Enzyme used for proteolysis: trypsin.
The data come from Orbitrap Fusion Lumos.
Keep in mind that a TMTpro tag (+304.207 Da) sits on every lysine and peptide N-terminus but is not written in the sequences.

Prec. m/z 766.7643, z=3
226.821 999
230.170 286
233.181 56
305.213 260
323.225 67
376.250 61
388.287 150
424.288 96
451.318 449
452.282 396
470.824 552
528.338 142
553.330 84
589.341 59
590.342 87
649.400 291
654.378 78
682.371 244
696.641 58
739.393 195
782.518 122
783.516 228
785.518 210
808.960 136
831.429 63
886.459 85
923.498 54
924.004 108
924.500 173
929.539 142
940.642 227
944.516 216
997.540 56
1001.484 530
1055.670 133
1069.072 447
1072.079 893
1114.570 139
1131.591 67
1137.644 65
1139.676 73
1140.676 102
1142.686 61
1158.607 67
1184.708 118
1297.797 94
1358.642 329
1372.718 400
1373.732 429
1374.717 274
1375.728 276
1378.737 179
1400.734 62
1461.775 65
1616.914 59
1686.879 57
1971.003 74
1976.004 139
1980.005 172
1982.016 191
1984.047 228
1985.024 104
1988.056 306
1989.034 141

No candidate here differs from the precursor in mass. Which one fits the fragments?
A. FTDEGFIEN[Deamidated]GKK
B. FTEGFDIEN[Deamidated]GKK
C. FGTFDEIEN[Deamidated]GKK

Answer: B, FTEGFDIEN[Deamidated]GKK.

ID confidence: confident, 99%
Labelled peaks:
305.213,whole tag
424.288,a1
451.318,y1
452.282,b1
470.824,y3^2
528.338,y4^2
553.330,b2
649.400,y6^2
654.378,a3
682.371,b3
739.393,b4
808.960,y9^2
886.459,b5
924.004,y11^2
924.500,y11^2 iso1
940.642,y3
1001.484,b6
1055.670,y4
1114.570,b7
1184.708,y5
1297.797,y6
1358.642,b9
1616.914,y9